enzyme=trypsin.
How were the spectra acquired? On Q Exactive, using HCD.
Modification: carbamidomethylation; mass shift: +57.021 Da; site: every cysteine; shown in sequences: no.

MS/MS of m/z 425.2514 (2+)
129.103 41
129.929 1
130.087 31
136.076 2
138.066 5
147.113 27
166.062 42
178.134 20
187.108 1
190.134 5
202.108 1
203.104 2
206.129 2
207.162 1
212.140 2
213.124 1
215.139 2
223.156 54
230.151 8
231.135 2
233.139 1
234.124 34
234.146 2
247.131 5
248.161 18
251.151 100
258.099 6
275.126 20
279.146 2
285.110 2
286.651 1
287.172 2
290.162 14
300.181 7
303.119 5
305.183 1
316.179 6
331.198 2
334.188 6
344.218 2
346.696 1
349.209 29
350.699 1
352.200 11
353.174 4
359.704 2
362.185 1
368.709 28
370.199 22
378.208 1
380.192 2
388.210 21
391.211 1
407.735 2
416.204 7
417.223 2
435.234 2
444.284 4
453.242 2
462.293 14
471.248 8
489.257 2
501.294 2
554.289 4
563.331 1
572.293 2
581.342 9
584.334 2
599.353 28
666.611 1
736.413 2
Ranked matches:
1. HLHLTTK [0.70]
2. none of these [0.30]
Peak annotations: 129.103 -> y1-H2O; 130.087 -> y1-NH3; 147.113 -> y1; 203.104 -> TT internal; 215.139 -> LT internal; 223.156 -> a2; 230.151 -> y2-H2O; 231.135 -> y2-NH3; 233.139 -> b2-H2O; 248.161 -> y2; 251.151 -> b2; 300.181 -> y5(2+); 331.198 -> y3-H2O; 349.209 -> y3; 352.200 -> b6(2+); 370.199 -> b3-H2O; 388.210 -> b3; 444.284 -> y4-H2O; 462.293 -> y4; 501.294 -> b4; 581.342 -> y5-H2O; 584.334 -> b5-H2O; 599.353 -> y5